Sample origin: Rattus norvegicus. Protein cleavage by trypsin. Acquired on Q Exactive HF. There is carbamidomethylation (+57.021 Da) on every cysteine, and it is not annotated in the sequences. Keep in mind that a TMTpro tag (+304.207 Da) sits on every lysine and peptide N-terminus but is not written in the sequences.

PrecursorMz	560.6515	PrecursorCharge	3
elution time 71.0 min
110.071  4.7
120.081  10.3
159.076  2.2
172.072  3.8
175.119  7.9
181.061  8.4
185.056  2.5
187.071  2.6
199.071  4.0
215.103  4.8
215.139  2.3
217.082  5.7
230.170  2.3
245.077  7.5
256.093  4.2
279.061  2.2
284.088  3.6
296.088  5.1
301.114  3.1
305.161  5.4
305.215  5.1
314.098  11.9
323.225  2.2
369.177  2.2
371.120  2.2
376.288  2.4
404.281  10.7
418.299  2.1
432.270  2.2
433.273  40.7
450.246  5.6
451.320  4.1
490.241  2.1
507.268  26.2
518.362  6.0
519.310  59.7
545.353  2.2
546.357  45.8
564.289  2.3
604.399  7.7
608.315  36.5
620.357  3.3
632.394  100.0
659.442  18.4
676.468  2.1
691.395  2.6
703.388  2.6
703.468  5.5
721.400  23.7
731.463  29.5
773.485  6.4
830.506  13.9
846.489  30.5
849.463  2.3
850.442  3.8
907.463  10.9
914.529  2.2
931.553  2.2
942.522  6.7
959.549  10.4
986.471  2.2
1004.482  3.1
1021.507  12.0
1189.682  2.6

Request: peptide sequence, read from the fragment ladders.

Precursor (3+) at m/z 560.6515: neutral mass 1678.933 Da.

y series | from C-terminus | start H2O + H+ (19.018):
y1 175.119: +156.101 = R
y ion 450.246: +275.127 = possibly F + Q (order not shown)
y ion 507.268: +57.022 = G
y ion 608.315: +101.047 = T
y ion 721.400: +113.085 = L/I
y ion 850.442: +129.042 = E
y ion 907.463: +57.021 = G
y ion 1021.507: +114.044 = N
Remainder from the last y ion to MH+: 658.43 = unidentified residues

The b series goes from the N-terminus, and its starting value is a proton (1.007):
b1 433.273: +432.266 = Q with the terminal +304.21
b2 546.357: +113.084 = L/I
b3 659.442: +113.085 = L/I
b4 773.485: +114.043 = N
b5 830.506: +57.021 = G
b6 959.549: +129.043 = E

These steps get as far as QLLNGELTG[gap 275.127]R, leaving the gaps open. Read L as L or I.

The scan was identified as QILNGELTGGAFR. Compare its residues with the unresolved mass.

Gap 275.127 -> GAF (275.127)
Whole peptide: calculated 1678.933 Da, measured 1678.933.

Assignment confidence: 0.99
Labelled peaks: {"175.119": "y1+", "450.246": "y4+", "507.268": "y5+", "608.315": "y6+", "721.400": "y7+", "850.442": "y8+", "907.463": "y9+", "1021.507": "y10+", "433.273": "b1+", "546.357": "b2+", "659.442": "b3+", "773.485": "b4+", "830.506": "b5+", "959.549": "b6+", "305.161": "y2-NH3+", "490.241": "y5-NH3+", "703.388": "y7-H2O+", "1004.482": "y10-NH3+", "942.522": "b6-NH3+", "518.362": "a2+", "931.553": "a6+", "159.076": "int(TG)", "172.072": "int(NG)", "187.071": "int(GE)", "215.139": "int(LT)", "301.114": "int(NGE)", "120.081": "F immonium", "305.215": "whole tag"}